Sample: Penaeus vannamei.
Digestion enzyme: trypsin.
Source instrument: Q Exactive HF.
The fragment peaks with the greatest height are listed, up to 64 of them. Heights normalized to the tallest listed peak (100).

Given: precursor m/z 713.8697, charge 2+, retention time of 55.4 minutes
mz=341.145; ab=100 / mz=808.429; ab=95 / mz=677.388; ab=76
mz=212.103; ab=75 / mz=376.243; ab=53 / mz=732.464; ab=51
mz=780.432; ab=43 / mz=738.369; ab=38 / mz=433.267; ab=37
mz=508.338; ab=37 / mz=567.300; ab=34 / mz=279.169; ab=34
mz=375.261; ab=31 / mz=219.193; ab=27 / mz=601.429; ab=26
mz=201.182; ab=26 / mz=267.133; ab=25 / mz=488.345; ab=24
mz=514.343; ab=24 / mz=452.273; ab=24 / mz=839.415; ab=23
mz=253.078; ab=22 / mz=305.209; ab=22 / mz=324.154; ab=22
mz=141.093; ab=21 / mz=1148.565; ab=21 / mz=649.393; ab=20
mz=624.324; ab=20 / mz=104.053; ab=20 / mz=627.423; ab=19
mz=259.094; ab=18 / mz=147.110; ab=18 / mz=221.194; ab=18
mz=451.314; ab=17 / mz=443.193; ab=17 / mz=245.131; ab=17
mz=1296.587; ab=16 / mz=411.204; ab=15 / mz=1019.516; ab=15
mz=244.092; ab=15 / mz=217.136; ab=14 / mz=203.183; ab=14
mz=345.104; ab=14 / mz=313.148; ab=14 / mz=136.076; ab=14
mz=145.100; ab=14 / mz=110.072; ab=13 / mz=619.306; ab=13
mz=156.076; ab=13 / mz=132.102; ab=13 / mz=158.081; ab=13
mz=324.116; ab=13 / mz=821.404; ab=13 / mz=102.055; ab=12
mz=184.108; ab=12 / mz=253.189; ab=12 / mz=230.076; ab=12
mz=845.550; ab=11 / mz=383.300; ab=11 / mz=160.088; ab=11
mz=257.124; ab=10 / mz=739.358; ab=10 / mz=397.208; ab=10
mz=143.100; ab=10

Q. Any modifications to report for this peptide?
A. Yes. Reportable: an iTRAQ 8-plex tag on the N-terminus.

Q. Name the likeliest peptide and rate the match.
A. [+304.2054]-AGPFMPNEFL (secure)

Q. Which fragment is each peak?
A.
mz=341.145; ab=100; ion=internal PNE / mz=808.429; ab=95; ion=b5 / mz=677.388; ab=76; ion=b4
mz=212.103; ab=75; ion=? / mz=376.243; ab=53; ion=b1 / mz=732.464; ab=51; ion=?
mz=780.432; ab=43; ion=a5 / mz=738.369; ab=38; ion=? / mz=433.267; ab=37; ion=b2
mz=508.338; ab=37; ion=? / mz=567.300; ab=34; ion=? / mz=279.169; ab=34; ion=y2
mz=375.261; ab=31; ion=? / mz=219.193; ab=27; ion=? / mz=601.429; ab=26; ion=?
mz=201.182; ab=26; ion=? / mz=267.133; ab=25; ion=? / mz=488.345; ab=24; ion=?
mz=514.343; ab=24; ion=? / mz=452.273; ab=24; ion=? / mz=839.415; ab=23; ion=?
mz=253.078; ab=22; ion=? / mz=305.209; ab=22; ion=tag ion / mz=324.154; ab=22; ion=?
mz=141.093; ab=21; ion=? / mz=1148.565; ab=21; ion=b8 / mz=649.393; ab=20; ion=a4
mz=624.324; ab=20; ion=? / mz=104.053; ab=20; ion=imm M / mz=627.423; ab=19; ion=?
mz=259.094; ab=18; ion=? / mz=147.110; ab=18; ion=? / mz=221.194; ab=18; ion=?
mz=451.314; ab=17; ion=? / mz=443.193; ab=17; ion=? / mz=245.131; ab=17; ion=?
mz=1296.587; ab=16; ion=? / mz=411.204; ab=15; ion=? / mz=1019.516; ab=15; ion=b7
mz=244.092; ab=15; ion=? / mz=217.136; ab=14; ion=? / mz=203.183; ab=14; ion=?
mz=345.104; ab=14; ion=? / mz=313.148; ab=14; ion=? / mz=136.076; ab=14; ion=?
mz=145.100; ab=14; ion=? / mz=110.072; ab=13; ion=? / mz=619.306; ab=13; ion=y5
mz=156.076; ab=13; ion=? / mz=132.102; ab=13; ion=y1 / mz=158.081; ab=13; ion=?
mz=324.116; ab=13; ion=? / mz=821.404; ab=13; ion=? / mz=102.055; ab=12; ion=imm E
mz=184.108; ab=12; ion=? / mz=253.189; ab=12; ion=? / mz=230.076; ab=12; ion=?
mz=845.550; ab=11; ion=? / mz=383.300; ab=11; ion=? / mz=160.088; ab=11; ion=?
mz=257.124; ab=10; ion=? / mz=739.358; ab=10; ion=? / mz=397.208; ab=10; ion=?
mz=143.100; ab=10; ion=?

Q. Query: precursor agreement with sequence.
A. That is an error of -1.5 ppm, since the calculated m/z is 713.8707.

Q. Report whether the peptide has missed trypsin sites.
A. Zero.

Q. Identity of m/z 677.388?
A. The ion observed at m/z 677.388 is b4. It represents the first 4 residues (AGPF), charge 1+.

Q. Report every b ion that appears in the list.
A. b1, b2, b4, b5, b7 and b8.